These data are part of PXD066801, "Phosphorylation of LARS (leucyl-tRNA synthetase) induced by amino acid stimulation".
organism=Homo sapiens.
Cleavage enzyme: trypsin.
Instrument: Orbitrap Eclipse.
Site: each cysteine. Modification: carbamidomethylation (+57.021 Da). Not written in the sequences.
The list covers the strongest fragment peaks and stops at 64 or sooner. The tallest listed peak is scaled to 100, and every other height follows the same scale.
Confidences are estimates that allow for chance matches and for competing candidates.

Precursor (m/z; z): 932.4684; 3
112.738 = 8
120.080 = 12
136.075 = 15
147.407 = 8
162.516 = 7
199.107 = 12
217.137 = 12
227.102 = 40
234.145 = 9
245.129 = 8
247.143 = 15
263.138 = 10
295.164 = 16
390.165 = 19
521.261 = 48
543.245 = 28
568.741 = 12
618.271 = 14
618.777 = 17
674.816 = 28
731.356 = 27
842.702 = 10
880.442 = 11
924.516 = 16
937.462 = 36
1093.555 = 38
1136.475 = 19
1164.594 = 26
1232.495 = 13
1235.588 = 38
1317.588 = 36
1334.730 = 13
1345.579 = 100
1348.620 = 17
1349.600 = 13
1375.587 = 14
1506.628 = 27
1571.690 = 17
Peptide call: MITGTSQADCAVLIVAAGVGEFEAGISK
Posterior probability: 0.90
Mods: only the fixed ones
Theoretical neutral mass: 2794.3881 Da
Precursor mass error: -1.7 ppm
Share of listed intensity explained: 23%
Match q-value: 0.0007
Peak identities:
* 120.08 = immonium F
* 217.14 = a2+
* 234.15 = y2+
* 245.13 = b2+
* 880.44 = y8+
* 937.46 = y9+
* 1093.56 = y11+
* 1136.48 = b11+
* 1164.59 = y12+
* 1348.62 = b13+